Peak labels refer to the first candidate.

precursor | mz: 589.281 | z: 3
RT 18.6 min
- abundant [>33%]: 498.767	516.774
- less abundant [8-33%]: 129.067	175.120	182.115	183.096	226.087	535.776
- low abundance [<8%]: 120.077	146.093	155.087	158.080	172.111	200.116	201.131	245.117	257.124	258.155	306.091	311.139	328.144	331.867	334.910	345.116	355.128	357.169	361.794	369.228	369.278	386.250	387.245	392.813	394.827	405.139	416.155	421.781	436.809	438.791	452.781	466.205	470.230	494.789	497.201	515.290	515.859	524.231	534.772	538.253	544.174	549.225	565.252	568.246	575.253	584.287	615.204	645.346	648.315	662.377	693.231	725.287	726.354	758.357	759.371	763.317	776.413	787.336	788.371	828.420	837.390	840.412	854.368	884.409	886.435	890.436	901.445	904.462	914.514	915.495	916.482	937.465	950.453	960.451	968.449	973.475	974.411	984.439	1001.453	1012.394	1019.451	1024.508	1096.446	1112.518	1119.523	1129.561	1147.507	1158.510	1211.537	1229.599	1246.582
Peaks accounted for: b2 (129.07); b3 (257.12); b4-NH3 (311.14); imm F (120.08); y7-CH4SO (904.46); y4-CH4SO (515.29); y6 (840.41); b6-NH3 (538.25); y3-CH4SO (386.25); y5 (726.35); y7 (968.45); y7-H2O (950.45); y9 (1211.54)
Call: GAQAQVENQNFEM(+15.99)RK - fairly high
Mods: oxidation on M13
Elemental formula: C72H116N24O26S
Theoretical neutral mass: 1764.8213 Da
Intensity explained: 9%
Bond coverage: 6 of 14
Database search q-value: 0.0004
Source protein: Protein translocase subunit SecA 1 (secA1, Q8NSB6)
Protein positions: 624-638
Measured neutral mass: 1764.821 Da
Order not fixed by the main ion series: G1-A2, A4-V6, E7-N8, F11-K15

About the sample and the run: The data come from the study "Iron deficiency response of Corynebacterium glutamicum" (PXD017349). Sample species: Corynebacterium glutamicum ATCC 13032. Proteins were subjected to digestion with trypsin. Source instrument: TripleTOF 6600.